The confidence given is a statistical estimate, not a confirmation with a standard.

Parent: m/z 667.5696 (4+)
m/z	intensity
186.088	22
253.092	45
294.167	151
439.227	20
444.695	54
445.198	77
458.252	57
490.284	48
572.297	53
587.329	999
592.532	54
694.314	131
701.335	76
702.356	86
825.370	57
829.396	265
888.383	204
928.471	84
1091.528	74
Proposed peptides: {"TSLHADEAFLDHYQLSHDPFAPR": "60%"}
Measured neutral mass: 2666.249 Da
Peak identities: 587.329 is y5, 294.167 is y5(2+), 694.314 is b18(3+), 702.356 is y6, 825.370 is b8, 490.284 is y4, 253.092 is DH internal, 439.227 is b4

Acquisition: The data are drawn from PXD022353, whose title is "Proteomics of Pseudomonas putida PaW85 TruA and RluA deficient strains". The biological source of the sample is Pseudomonas putida KT2440. Sample details: strain: PaW85 (KT2440 isogenic); material: whole cells; genotype: truA deletion; medium: M9 glucose + casamino acids; time: mid-log phase. The protein sample was treated with trypsin for digestion. Spectra were acquired on LTQ Orbitrap XL.